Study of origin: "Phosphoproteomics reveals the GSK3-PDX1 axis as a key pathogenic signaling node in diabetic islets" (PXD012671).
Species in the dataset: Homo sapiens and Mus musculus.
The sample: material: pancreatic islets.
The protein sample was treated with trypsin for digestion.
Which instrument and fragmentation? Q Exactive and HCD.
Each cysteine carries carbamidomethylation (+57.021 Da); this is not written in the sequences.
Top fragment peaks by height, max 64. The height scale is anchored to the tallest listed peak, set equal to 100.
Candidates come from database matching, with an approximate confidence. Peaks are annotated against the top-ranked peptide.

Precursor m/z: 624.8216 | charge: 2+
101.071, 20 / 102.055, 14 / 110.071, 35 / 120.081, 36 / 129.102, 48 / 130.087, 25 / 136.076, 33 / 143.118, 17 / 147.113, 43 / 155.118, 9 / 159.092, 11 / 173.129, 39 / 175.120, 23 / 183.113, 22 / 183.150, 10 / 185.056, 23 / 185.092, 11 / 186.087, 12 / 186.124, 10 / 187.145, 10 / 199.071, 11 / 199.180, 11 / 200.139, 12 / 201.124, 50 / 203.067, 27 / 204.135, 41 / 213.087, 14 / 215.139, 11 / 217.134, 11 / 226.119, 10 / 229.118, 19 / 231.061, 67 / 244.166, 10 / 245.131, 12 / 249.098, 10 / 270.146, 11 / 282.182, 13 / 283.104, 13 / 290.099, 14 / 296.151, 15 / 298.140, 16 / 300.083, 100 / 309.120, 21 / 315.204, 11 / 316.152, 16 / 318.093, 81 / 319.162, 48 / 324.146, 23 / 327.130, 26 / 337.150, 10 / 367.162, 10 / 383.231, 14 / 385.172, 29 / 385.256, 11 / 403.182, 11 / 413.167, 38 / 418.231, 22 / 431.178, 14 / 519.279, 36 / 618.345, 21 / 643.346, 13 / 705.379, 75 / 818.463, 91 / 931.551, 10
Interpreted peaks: 147.113 (y1+ +K), 204.135 (y2+ +G), 319.162 (y3+ +D), 418.231 (y4+ +V), 519.279 (y5+ +T), 618.345 (y6+ +V), 705.379 (y7+ +S), 818.463 (y8+ +L), 931.551 (y9+ +I), 231.061 (b2+ +DD), 318.093 (b3+ +S), 431.178 (b4+ +I), 129.102 (y1-H2O+), 130.087 (y1-NH3+), 186.124 (y2-H2O+), 300.083 (b3-H2O+), 413.167 (b4-H2O+), 203.067 (a2+), 290.099 (a3+), 403.182 (a4+), 173.129 (SI-CO internal), 183.113 (SI-H2O internal), 201.124 (SI internal), 298.140 (DSI-H2O internal), 316.152 (DSI internal)
Proposed sequence: DDSILSVTVDGK
Chance of being right: 99%
Molecular formula: C52H89N13O22
Monoisotopic mass: 1247.6245 Da
Backbone bonds with an ion: 10 of 11
Protein match: Cleavage and polyadenylation specificity factor subunit 3 (CPSF3, Q9UKF6)
Residues: 631-642
Organism: Homo sapiens
Observed mass: 1247.629 Da